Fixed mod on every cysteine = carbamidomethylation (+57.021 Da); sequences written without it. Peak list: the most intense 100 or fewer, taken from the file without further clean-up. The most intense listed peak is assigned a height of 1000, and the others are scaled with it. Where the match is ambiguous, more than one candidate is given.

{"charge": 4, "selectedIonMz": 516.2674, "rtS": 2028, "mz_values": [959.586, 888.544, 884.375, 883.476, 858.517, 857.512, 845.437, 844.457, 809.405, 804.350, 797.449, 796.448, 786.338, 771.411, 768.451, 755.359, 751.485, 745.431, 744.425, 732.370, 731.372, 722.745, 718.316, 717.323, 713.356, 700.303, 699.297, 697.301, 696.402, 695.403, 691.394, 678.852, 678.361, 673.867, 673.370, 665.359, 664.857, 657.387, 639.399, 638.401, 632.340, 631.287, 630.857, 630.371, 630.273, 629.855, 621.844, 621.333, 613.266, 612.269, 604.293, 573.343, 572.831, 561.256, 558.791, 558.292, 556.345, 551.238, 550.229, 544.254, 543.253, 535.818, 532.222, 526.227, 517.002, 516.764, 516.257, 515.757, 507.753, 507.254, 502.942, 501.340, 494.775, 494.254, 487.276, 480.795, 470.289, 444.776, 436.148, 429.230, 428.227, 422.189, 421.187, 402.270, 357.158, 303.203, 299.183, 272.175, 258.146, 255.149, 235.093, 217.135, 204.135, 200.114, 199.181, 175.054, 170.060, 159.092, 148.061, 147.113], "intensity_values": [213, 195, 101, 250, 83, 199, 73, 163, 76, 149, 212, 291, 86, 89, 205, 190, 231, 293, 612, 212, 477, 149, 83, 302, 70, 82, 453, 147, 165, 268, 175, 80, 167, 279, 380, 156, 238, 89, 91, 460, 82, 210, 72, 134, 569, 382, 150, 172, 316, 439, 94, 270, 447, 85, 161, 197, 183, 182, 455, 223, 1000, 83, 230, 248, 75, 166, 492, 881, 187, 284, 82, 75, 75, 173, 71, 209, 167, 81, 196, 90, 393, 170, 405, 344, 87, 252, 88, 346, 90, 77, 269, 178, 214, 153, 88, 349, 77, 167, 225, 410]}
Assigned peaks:
147.113  y1 +K
303.203  y3 +GV
402.270  y4 +V
501.340  y5 +V
638.401  y6 +H
751.485  y7 +I
888.544  y8 +H
444.776  y8^2
959.586  y9 +A
572.831  y11^2 +GQ
629.855  y12^2 +N
673.370  y13^2 +S
200.114  b1 +[Carbamyl]-R
299.183  b2 +V
428.227  b3 +E
543.253  b4 +D
717.323  b6 +SS
804.350  b7 +S
664.857  y13-NH3^2
809.405  y16-NH3^2
526.227  b4-NH3
612.269  b5-H2O
699.297  b6-H2O
786.338  b7-H2O
487.276  internal HIHV
429.230  b3 13C
544.254  b4 13C
639.399  y6 13C
665.359  y13-NH3^2 13C
673.867  y13^2 13C
700.303  b6-H2O 13C
Best match: [Carbamyl]-RVEDSSSNGQAHIHVVGVK - 99%
Calculated mass: 2061.0352 Da | Precursor mass error: +2.6 ppm | Intensity explained: 36% | Bond coverage: 15 of 18 | Protein's organism: Homo sapiens | Stretches of unproven order: G9-Q10, G17-V18

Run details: Sample organism: Homo sapiens. Conditions of this sample: strain: U2OS; treatment: hydroxyurea; time: 2 h; extract: His10-SUMO-2 conjugate purification (denaturing). Digestion protease: trypsin. These are HCD spectra.